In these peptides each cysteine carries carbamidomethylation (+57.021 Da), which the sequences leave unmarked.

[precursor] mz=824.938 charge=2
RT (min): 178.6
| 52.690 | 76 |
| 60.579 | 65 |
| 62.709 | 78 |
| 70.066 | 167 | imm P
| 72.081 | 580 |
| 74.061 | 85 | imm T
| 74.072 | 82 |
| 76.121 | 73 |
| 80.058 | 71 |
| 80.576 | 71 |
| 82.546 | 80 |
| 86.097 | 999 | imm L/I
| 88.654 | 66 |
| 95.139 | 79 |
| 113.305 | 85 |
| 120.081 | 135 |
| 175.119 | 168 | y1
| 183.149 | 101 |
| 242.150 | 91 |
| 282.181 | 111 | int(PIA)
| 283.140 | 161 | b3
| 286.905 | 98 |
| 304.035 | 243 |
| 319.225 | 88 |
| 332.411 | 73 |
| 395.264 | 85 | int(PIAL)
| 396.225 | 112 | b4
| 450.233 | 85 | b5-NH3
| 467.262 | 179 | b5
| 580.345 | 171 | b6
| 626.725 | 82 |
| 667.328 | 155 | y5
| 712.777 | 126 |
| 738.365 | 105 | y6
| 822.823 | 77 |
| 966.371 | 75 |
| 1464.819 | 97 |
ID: ANPIALMLSATM(+15.99)MLR
Estimated confidence: 45%
Other possibilities: ANPIALMLSATMM(+15.99)LR (40%)
Positional isomers that this scan does not fully resolve.
From protein: Isocitrate dehydrogenase [NAD] subunit 1, mitochondrial (CNAG_07851, J9VXW3)
Organism: Cryptococcus neoformans
Measured neutral mass: 1647.861 Da

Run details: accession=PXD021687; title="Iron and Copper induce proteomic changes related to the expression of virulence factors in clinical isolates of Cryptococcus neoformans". The origin of the sample is Cryptococcus neoformans VNI. Sample details: strain: clinical isolate 2807 (VNI); material: cytoplasmic protein extract of yeast cells; medium: minimal medium. The digest was prepared with trypsin. The measurements were made on Q Exactive HF.